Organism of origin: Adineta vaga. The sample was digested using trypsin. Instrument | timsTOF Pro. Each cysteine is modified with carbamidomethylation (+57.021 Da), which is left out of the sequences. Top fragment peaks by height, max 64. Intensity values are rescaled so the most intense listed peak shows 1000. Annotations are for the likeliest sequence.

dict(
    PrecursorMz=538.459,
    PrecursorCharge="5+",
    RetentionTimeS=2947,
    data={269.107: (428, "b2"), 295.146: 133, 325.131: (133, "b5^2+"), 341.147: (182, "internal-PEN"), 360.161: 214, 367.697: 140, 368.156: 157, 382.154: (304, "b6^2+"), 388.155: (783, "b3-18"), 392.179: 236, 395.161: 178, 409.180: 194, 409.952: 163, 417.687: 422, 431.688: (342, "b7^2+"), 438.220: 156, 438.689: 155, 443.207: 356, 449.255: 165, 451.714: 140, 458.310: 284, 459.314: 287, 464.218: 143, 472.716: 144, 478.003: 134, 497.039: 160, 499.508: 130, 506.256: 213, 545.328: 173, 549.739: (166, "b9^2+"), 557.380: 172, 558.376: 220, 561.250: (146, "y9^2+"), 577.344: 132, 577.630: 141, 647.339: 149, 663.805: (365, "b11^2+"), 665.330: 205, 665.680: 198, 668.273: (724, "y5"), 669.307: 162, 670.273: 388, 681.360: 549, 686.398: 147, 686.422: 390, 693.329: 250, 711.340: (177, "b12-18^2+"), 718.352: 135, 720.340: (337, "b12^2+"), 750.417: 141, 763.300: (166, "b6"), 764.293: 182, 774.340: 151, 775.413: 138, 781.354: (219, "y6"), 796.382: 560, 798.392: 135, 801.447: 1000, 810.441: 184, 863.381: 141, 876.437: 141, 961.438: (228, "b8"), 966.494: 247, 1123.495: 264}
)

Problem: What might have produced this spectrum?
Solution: HMHENNVVHLDLKPENIMCETK
Reliability: almost certain, 99%
Next best: none

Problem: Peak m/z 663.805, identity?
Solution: m/z 663.805 corresponds to b11^2+, i.e. the first 11 residues (HMHENNVVHLD), charge 2+.